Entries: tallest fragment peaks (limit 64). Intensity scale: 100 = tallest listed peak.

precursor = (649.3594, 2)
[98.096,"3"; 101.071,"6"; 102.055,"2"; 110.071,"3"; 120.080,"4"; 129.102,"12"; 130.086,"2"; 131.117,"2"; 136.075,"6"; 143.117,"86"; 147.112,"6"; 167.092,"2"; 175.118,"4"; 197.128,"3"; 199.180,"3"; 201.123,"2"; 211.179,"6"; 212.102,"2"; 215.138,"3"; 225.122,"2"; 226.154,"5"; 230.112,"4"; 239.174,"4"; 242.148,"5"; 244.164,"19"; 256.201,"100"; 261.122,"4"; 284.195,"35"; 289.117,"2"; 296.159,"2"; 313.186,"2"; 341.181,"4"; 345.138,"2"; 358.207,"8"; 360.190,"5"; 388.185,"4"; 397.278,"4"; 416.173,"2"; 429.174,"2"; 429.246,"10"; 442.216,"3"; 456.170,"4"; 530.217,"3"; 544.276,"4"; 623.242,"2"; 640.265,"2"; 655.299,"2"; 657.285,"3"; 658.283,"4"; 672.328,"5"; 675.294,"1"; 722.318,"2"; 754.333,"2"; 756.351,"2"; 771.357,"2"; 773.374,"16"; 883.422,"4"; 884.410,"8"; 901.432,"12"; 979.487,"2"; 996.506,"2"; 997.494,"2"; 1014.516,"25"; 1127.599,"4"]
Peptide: [Carbamidomethyl]-LLIQTQDANPK
How sure: high
Modifications: carbamidomethylation on the N-terminus
Elemental formula: C56H96N16O19
Precursor mass error: +0.4 ppm
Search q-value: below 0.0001
Measured neutral mass: 1296.704 Da
Stretches of unproven order: Q6-D7
Annotated peaks: 147.112 (y1), 244.164 (y2), 358.207 (y3), 429.246 (y4), 672.328 (y6), 773.374 (y7), 901.432 (y8), 1014.516 (y9), 1127.599 (y10), 284.195 (b2), 397.278 (b3), 129.102 (y1-H2O), 130.086 (y1-NH3), 226.154 (y2-H2O), 341.181 (y3-NH3), 655.299 (y6-NH3), 756.351 (y7-NH3), 883.422 (y8-H2O), 884.410 (y8-NH3), 442.216 (y8-H2O^2), 996.506 (y9-H2O), 997.494 (y9-NH3), 143.117 (a1), 256.201 (a2), 212.102 (internal NP), 230.112 (internal QT), 242.148 (internal IQ), 345.138 (internal TQD), 416.173 (internal TQDA), 429.174 (internal QDAN), 101.071 (imm(Q))

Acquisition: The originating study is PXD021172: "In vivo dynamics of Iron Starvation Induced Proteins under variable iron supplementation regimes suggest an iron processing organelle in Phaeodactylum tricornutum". Taxon: Phaeodactylum tricornutum. Experimental condition: material: cells. The peptides come from proteins digested with trypsin. Mass spectrometer: Q Exactive Plus.